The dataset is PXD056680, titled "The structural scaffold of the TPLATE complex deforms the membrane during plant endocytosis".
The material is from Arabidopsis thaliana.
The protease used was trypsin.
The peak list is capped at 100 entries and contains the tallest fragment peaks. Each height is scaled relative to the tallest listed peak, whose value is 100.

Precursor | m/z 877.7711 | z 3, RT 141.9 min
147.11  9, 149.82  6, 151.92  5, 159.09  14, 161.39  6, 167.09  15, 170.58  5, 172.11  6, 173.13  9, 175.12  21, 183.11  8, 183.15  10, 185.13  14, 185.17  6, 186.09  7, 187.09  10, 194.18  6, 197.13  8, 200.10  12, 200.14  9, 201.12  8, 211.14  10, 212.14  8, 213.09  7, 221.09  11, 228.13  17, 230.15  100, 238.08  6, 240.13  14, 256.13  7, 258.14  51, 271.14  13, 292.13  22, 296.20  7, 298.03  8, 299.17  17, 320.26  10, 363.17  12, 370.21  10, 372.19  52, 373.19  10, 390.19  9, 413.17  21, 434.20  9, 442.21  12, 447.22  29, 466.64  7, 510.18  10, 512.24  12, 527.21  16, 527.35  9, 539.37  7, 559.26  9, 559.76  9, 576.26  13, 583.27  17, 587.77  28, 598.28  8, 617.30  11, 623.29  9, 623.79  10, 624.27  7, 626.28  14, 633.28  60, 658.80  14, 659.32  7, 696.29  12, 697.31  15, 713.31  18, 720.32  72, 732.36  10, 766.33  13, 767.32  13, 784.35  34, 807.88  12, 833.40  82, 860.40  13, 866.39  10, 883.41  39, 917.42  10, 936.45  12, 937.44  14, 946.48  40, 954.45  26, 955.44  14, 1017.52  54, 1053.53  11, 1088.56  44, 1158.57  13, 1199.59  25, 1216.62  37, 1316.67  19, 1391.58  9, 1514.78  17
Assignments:
* 230.15 = a2
* 833.40 = y8
* 720.32 = y7
* 633.28 = y6
* 1017.52 = y10
* 372.19 = b3
* 258.14 = b2
* 1088.56 = y11
* 946.48 = y9
* 883.41 = b8
* 1216.62 = y12
* 784.35 = b7
* 447.22 = y4
* 954.45 = b9
* 1199.59 = y12-NH3
* 292.13 = int. AYG
* 413.17 = int. PDEA
* 713.31 = b6
* 228.13 = int. IN
* 299.17 = int. AVQ
* 583.27 = int. PDEAVA
* 1514.78 = y16
* 185.13 = int. AI
* 240.13 = b2-H2O
* 766.33 = b7-H2O
* 576.26 = y5
* 271.14 = int. QAA
* 767.32 = b7-NH3
* 696.29 = b6-NH3
* 200.10 = int. QA
* 512.24 = int. PDEAV
* 363.17 = int. AYGA
* 221.09 = int. YG
* 866.39 = b8-NH3
* 187.09 = y3-NH3²⁺
* 173.13 = int. LS-CO
* 147.11 = y1
* 200.14 = int. IN-CO
* 390.19 = y3
* 183.11 = int. LS-H2O
* 201.12 = int. LS
* 213.09 = int. PD
* 172.11 = int. QA-CO
What it could be:
  [+57.0215]-SINPDEAVAYGAAVQAAILSGEGNEK (about even, 50%)